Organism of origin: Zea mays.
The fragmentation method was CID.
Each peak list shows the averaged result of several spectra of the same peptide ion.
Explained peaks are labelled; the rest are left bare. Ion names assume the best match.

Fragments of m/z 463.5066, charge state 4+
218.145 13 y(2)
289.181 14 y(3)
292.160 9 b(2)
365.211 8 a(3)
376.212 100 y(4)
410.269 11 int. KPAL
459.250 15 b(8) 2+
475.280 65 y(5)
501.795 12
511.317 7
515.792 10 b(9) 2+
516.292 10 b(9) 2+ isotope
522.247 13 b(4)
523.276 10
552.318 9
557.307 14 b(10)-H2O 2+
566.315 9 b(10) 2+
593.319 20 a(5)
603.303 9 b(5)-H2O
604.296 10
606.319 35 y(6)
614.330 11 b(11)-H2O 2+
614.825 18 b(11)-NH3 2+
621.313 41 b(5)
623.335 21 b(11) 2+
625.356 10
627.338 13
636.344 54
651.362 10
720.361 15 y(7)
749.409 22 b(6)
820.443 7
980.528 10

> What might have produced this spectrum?
KYTEVKPALTNMVSAAK
Assignment confidence: very strong, 99%

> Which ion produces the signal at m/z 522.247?
m/z 522.247 = b(4); the first 4 residues (KYTE), charge 1+.

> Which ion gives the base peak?
Assignment for m/z 376.212: y(4), i.e. the last 4 residues (SAAK), charge 1+.